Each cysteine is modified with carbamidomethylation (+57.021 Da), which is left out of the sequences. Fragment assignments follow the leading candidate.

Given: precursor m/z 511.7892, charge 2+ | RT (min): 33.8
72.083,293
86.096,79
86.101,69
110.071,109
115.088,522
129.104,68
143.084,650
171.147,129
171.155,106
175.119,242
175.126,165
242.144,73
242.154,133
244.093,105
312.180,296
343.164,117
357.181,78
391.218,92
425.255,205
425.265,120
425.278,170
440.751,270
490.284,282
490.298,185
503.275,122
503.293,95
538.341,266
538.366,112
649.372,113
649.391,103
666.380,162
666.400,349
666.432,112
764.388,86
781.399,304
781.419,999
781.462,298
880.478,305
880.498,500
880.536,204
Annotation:
* 72.083 = imm(V)
* 86.096 = imm(L/I)
* 110.071 = imm(H)
* 115.088 = a1
* 143.084 = b1
* 175.119 = y1
* 242.154 = b2
* 244.093 = int. DQ
* 312.180 = y2
* 357.181 = b3
* 391.218 = y6^2
* 425.265 = y3
* 440.751 = y7^2
* 503.275 = parent-NH3^2
* 538.341 = y4
* 649.372 = y5-NH3
* 666.400 = y5
* 781.419 = y6
* 880.498 = y7
Match: (carb)-VVDQLLHR
Confidence: 0.80
Precursor neutral mass: 1021.564 Da

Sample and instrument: Species: Streptomyces globisporus. Streptomyces isolates from the rhizosphere of wild medicinal plants are screened for novel bioactive compounds, with shotgun proteomics used to support discovery and characterization. Isolates were grown in ISP-4 broth for three days and their intracellular proteins were profiled. Enzyme used for proteolysis: trypsin. Recorded on TripleTOF 5600.